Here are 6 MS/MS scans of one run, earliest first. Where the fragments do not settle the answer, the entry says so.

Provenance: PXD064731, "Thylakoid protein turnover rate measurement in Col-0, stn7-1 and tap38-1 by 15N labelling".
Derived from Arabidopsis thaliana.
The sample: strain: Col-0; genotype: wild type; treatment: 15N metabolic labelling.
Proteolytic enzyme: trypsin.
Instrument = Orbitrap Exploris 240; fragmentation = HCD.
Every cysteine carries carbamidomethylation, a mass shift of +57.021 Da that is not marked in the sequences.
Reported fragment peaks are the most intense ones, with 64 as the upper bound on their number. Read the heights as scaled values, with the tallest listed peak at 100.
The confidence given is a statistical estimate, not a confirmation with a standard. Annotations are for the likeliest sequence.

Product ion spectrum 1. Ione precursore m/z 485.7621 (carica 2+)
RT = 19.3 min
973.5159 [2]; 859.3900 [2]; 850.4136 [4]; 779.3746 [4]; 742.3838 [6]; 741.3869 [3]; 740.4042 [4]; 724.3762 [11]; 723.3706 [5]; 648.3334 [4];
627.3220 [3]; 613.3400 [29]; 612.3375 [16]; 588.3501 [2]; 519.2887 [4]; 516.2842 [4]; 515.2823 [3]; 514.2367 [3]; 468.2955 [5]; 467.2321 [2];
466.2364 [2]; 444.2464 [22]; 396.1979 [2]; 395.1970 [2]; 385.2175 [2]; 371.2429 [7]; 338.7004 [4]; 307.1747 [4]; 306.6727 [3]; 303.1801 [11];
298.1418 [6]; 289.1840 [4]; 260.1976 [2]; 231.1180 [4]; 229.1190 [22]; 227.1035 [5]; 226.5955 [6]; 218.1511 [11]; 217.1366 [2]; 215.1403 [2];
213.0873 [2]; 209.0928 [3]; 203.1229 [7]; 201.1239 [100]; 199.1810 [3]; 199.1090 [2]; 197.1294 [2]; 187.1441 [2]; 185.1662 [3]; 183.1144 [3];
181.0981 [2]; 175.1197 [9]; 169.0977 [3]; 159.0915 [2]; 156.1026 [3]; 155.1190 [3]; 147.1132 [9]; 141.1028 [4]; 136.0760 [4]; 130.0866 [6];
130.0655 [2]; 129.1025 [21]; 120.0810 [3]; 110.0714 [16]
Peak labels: immonium H 110.07; y1 175.12; a2 203.12; y6-17 723.37; y6 740.40; b2 231.12; y5 627.32; y4 514.24
Candidate peptides:
- VMILSHDR (60%)
- something else (40%)

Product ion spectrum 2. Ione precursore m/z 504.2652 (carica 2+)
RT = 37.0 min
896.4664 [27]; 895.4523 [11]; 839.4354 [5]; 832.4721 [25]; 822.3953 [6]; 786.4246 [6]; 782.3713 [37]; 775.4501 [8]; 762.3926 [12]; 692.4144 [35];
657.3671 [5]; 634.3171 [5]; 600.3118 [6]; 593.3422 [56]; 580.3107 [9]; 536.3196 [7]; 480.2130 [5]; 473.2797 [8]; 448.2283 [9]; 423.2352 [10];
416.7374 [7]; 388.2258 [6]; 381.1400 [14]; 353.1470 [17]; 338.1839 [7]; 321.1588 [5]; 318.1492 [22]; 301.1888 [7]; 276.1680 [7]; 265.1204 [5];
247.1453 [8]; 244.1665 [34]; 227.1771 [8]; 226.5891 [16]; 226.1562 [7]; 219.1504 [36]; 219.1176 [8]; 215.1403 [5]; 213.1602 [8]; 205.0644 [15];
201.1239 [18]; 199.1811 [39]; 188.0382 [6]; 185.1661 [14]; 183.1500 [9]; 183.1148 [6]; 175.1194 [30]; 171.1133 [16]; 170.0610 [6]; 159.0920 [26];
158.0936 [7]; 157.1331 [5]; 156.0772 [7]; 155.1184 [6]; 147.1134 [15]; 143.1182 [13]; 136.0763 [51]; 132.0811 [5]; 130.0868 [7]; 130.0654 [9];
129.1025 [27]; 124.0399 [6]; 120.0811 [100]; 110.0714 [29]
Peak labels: no assignments
Candidate peptides: unassigned

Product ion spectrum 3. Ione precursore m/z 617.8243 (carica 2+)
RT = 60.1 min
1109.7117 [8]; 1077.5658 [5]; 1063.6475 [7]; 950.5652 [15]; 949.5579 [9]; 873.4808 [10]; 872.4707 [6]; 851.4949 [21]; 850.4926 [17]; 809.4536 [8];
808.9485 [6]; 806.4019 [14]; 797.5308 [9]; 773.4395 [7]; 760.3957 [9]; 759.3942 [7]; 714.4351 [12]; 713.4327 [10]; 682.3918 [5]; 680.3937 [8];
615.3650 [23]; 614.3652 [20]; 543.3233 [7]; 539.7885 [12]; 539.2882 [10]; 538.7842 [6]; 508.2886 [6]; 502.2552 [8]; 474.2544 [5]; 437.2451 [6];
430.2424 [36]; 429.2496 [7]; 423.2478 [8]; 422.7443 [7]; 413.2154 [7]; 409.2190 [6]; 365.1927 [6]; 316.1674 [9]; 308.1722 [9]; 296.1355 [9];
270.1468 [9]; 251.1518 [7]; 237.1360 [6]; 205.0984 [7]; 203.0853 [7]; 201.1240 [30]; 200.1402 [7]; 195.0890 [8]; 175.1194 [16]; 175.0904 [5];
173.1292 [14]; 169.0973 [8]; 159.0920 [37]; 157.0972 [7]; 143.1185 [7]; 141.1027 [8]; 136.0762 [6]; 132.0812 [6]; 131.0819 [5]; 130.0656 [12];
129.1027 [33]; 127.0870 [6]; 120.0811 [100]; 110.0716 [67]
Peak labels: immonium F 120.08; y1 175.12; y6 806.40; b3 316.17; b4 429.25; b2 203.09; b5-18 508.29; a2 175.09
Candidate peptides:
- AMLLPNCLFR (20%)
- AMLIPNCLFR (5%)
- something else (75%)
The I/L forms fit the peaks equally well.

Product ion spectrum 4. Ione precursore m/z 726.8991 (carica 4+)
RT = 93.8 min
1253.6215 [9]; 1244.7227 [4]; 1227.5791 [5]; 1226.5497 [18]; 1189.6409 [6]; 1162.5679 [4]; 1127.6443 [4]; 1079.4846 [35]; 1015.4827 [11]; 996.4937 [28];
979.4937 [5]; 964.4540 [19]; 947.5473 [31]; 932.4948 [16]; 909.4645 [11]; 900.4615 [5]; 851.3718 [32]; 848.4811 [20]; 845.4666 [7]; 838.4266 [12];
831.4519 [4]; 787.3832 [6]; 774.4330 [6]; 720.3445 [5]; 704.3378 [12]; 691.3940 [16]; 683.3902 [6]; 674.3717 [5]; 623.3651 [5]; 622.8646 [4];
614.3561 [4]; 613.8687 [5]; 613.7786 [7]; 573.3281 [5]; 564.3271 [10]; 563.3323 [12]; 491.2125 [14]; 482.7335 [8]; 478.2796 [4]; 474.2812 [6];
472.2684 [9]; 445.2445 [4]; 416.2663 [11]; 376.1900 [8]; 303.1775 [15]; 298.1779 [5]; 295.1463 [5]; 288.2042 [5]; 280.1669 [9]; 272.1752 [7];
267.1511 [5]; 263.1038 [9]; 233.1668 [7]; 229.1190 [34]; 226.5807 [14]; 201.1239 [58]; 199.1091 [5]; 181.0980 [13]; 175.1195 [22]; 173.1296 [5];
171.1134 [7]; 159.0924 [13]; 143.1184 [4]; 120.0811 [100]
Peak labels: no assignments
Candidate peptides: unassigned
Several fragments fit a peptide of similar m/z: DLFDIM[+15.9949]DDWLR, charge 2, m/z 727.84; its peaks: y1 175.12; b2 229.12; y2 288.20; y3 474.28; b4 491.21; y5 704.34; y6 851.37; y7 964.45; y8 1079.48; y9 1226.55

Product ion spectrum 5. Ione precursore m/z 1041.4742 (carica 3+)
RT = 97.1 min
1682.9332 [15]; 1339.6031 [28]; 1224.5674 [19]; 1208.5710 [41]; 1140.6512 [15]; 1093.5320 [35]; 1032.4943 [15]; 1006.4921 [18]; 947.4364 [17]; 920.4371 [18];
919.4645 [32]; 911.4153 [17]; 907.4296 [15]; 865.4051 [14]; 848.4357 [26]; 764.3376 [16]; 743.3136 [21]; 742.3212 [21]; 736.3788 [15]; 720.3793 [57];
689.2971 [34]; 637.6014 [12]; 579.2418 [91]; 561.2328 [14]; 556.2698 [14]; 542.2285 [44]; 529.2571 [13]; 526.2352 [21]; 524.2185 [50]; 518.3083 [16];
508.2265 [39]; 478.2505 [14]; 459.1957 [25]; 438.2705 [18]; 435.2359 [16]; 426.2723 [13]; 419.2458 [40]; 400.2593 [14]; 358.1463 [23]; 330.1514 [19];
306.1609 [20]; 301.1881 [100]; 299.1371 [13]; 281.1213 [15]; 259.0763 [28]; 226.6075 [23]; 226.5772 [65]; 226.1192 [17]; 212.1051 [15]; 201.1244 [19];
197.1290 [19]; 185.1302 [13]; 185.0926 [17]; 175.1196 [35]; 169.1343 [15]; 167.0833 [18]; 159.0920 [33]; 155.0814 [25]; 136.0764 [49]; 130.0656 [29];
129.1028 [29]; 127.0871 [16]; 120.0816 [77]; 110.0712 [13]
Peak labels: immonium F 120.08; y6 720.38; y11 1208.57; y3 419.25; y1 175.12; y10 1093.53; immonium W 159.09; y8 919.46; b2-17 259.08; y12 1339.60; y7 848.44; b4-17 459.20; b3-17 358.15; y2 306.16; y9 1006.49; b7-17 764.34; y4 518.31; b2-64 212.11
Candidate peptides:
- QM[+15.9949]VTTFGM[+15.9949]SDIGPWSLMDSSAQSDVIMR (85%)
- QM[+15.9949]VTTFGMSDIGPWSLM[+15.9949]DSSAQSDVIMR (5%)
The site of the modification is ambiguous.
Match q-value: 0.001

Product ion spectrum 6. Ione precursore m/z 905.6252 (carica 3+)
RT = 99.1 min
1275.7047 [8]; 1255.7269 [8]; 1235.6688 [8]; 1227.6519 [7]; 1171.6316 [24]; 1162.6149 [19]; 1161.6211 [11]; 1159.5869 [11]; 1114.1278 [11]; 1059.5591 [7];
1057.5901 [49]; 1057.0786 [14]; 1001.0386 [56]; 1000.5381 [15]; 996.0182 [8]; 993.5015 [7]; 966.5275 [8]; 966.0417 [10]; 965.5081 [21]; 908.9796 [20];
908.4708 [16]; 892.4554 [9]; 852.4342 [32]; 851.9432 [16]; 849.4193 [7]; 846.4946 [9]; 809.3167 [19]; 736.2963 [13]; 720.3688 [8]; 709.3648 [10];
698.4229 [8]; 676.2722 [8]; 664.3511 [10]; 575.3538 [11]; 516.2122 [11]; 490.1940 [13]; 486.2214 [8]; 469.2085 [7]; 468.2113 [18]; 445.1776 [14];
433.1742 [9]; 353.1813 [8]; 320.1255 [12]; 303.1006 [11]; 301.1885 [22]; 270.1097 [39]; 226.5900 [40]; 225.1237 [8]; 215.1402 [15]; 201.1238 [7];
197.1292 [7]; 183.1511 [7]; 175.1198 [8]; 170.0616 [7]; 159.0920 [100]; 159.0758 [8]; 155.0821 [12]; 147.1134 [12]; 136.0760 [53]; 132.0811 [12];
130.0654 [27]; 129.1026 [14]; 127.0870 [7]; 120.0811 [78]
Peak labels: no assignments
Candidate peptides: unknown